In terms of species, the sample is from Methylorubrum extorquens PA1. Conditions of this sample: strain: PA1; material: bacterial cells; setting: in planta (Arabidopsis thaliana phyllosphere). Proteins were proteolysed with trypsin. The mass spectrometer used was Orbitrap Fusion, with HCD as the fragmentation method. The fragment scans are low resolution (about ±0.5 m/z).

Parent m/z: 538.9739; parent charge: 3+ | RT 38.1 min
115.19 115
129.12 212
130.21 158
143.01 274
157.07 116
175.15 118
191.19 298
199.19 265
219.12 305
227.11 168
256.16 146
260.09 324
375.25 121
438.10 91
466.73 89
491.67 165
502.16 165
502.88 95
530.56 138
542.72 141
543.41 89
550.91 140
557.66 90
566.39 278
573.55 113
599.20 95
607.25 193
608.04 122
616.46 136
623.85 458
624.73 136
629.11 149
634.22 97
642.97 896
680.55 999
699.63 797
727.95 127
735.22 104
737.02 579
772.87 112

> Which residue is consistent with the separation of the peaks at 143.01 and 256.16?
That is a gap of 113.15, so it matches leucine or isoleucine (L/I) (residue mass 113.08).

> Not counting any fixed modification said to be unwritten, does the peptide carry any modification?
None.

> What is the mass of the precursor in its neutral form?
The calculation (m/z − 1.00728) × 3 returns 1613.900 Da.

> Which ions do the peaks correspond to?
y12++ (680.55), y13++ (737.02), y11++ (623.85), y2 (260.09), y10++ (566.39), b2 (143.01), y9++ (502.16), b3 (256.16), y5 (616.46), y3 (375.25), a2 (115.19), y14++ (772.87), b14++ (735.22)

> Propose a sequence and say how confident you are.
1. AAIIDQGKSDLKDLK: very high

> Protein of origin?
ABC transporter permease (BK022_09145, A0A1S1P1R1), residues 311 to 325 (not unique: other genes encoding it, 1).

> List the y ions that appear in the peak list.
y2, y3, y5, y9, y10, y11, y12, y13 and y14.

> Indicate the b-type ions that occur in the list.
b2, b3 and b14.